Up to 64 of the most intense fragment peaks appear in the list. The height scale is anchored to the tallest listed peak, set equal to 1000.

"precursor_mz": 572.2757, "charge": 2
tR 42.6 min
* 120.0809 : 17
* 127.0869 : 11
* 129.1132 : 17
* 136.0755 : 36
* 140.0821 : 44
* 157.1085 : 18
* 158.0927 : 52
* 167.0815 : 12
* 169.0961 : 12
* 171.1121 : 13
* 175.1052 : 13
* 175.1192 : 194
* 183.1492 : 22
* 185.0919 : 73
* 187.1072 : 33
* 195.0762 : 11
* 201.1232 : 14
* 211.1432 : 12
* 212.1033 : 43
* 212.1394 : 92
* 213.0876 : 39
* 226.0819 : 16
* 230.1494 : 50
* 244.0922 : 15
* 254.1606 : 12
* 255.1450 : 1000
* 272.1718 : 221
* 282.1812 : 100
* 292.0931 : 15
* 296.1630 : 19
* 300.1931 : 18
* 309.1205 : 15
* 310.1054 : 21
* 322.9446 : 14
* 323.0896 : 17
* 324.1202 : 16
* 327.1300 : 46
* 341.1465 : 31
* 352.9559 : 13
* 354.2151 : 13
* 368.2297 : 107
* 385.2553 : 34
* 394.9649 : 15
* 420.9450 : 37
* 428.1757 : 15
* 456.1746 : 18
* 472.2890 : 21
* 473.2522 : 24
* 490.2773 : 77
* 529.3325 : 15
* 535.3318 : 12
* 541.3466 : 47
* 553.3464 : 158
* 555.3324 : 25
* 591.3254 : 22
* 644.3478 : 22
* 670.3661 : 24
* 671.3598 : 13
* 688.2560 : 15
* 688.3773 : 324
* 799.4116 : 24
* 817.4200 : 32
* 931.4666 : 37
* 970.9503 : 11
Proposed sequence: DPNEPTPAFR
Est. probability: 99%
Formula: C50H74N14O17 | Precursor mass error: +1.1 ppm | Source protein: Dynein (PTSG_09935, F2UNK1) | Location: 2746-2755 | Protein's organism: Salpingoeca rosetta | Residues the ladder does not order: D1-P2, P7-F9
Fragment assignments: [(120.0809, "F immonium"), (129.1132, "R immonium"), (157.1085, "y1-H2O"), (158.0927, "y1-NH3"), (175.1192, "y1"), (185.0919, "a2"), (195.0762, "b2-H2O"), (213.0876, "b2"), (296.1630, "y5++"), (309.1205, "b3-H2O"), (310.1054, "b3-NH3"), (327.1300, "b3"), (341.1465, "internal-PNE"), (428.1757, "a4"), (456.1746, "b4"), (473.2522, "y4-NH3"), (490.2773, "y4"), (591.3254, "y5"), (670.3661, "y6-H2O"), (688.3773, "y6"), (799.4116, "y7-H2O"), (817.4200, "y7"), (931.4666, "y8")]

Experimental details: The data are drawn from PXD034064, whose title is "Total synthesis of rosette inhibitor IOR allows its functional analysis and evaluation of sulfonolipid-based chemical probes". Proteins were digested with trypsin.